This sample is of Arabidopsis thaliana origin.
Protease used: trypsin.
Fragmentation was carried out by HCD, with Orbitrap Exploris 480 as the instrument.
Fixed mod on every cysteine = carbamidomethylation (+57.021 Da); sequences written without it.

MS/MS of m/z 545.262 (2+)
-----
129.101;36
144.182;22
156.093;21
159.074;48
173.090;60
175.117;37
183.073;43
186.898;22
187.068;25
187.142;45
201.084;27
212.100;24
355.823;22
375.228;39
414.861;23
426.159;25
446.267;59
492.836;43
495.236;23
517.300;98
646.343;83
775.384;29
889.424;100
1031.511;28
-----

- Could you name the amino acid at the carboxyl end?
  Arginine, R.

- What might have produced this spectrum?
  EAGGEEAASLR
How sure: 99%
Alternative assignments: nothing close

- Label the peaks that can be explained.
  m/z 175.12: y1
m/z 375.23: y3
m/z 446.27: y4
m/z 517.30: y5
m/z 646.34: y6
m/z 775.38: y7
m/z 889.42: y9
m/z 201.08: b2
m/z 183.07: b2-H2O
m/z 426.16: b5-H2O
m/z 173.09: a2
m/z 159.07: int(AS)
m/z 187.07: int(GE)

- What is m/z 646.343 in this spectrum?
  At m/z 646.343 the ion is y6, which denotes the last 6 residues (EAASLR), charge 1+.

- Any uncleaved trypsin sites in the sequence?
  No.

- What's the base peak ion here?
  The m/z 889.424 peak is y9, meaning the last 9 residues (GGEEAASLR), charge 1+.